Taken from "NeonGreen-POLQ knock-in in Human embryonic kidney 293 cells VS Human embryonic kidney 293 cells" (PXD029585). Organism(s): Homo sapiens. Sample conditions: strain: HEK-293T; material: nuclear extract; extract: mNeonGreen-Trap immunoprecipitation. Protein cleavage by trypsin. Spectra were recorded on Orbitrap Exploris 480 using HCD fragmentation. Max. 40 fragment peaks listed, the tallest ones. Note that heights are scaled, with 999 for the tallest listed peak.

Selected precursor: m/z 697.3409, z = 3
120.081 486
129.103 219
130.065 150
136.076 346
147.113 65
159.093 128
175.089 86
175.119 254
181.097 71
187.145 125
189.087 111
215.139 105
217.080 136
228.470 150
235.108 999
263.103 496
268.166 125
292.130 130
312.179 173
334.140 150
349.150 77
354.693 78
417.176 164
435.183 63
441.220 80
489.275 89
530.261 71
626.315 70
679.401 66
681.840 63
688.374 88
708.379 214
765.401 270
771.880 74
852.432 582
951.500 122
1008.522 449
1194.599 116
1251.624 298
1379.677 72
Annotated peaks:
| m/z | ion |
|---|---|
| 175.12 | y1 |
| 312.18 | y2 |
| 441.22 | y3 |
| 708.38 | y6 |
| 354.69 | y6++ |
| 765.40 | y7 |
| 852.43 | y8 |
| 951.50 | y9 |
| 1008.52 | y10 |
| 1194.60 | y11 |
| 1251.62 | y12 |
| 626.32 | y12++ |
| 1379.68 | y13 |
| 771.88 | y14++ |
| 263.10 | b2 |
| 334.14 | b3 |
| 435.18 | b4 |
| 417.18 | b4-H2O |
| 530.26 | b5-H2O |
| 235.11 | a2 |
| 187.15 | internal TL-CO |
| 215.14 | internal TL |
| 268.17 | internal PGL |
| 292.13 | internal YQ |
| 349.15 | internal YQG |
| 120.08 | immonium F |
| 136.08 | immonium Y |
| 159.09 | immonium W |
Leading candidate: DFATLYQGWGVSGPGLEHR (0.99)
Formula: C95H136N26O28
Mass error: -0.4 ppm
Share of listed intensity explained: 83%
Source protein: Zinc finger protein 516 (ZNF516, Q92618)
Protein positions: 1068-1086
Precursor neutral mass: 2089.001 Da